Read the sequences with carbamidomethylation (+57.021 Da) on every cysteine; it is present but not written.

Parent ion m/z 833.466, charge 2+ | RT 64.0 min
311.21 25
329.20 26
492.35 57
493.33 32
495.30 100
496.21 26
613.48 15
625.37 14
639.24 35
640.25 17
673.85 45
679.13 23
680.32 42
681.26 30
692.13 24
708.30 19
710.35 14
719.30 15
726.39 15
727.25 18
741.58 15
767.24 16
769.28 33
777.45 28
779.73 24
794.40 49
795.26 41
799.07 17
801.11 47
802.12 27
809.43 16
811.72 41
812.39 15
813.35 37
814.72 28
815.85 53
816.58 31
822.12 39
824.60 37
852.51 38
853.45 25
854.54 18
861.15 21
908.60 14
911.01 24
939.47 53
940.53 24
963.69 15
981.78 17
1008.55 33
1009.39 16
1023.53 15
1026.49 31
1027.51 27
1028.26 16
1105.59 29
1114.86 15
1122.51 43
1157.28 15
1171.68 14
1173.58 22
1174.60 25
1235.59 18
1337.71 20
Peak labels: y4 = 495.30; y6 = 680.32; y7 = 794.40; y9 = 1008.55; y10 = 1122.51; y11 = 1235.59; y12^2+ = 692.13; b11 = 1171.68; y10-17 = 1105.59; prec-18^2+ = 824.60; y4 13C = 496.21; y9 13C = 1009.39
Interpretation: IVAFLNTLNGQYQGK
Certainty: confident
Other candidates: none found
Mods: none
Cleavages seen: 7 of 14
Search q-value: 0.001
Measured neutral mass: 1664.917 Da
Residues whose order the peaks leave open: I1-A3, T7-L8, G10-Q11, Y12-K15

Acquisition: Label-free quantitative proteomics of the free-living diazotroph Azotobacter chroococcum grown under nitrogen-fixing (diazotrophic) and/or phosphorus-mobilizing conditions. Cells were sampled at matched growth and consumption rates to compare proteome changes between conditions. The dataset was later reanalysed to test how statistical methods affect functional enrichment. For digestion, trypsin was used. The measurements used Orbitrap Fusion as the mass spectrometer and CID for fragmentation. Low-resolution MS/MS; allow 0.5 m/z on fragment masses.